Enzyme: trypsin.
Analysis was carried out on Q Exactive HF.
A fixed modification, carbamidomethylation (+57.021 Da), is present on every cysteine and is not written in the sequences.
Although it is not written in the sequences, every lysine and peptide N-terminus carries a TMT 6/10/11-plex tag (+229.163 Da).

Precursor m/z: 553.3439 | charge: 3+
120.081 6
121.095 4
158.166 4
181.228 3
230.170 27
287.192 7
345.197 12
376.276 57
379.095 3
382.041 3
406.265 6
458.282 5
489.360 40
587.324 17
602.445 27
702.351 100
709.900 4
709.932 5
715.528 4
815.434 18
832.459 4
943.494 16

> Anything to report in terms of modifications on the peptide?
No.

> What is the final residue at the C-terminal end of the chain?
K = lysine.

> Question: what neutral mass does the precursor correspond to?
The calculation (m/z − 1.00728) × 3 returns 1657.010 Da.

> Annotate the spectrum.
376.276,y1 +K
489.360,y2 +I
602.445,y3 +L
715.528,y4 +I
345.197,b1 +D
458.282,b2 +L
587.324,b3 +E
702.351,b4 +D
815.434,b5 +L
943.494,b6 +Q
230.170,tag ion

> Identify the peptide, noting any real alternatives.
{"DLEDLQILIK": "secure, 99%"}

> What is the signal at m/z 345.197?
The ion observed at m/z 345.197 is b1. It represents the first residue (D), charge 1+.

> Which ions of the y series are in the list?
y1, y2, y3 and y4.

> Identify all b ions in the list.
b1, b2, b3, b4, b5 and b6.

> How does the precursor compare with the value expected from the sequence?
Error +1.9 ppm vs. calculated m/z 553.3429.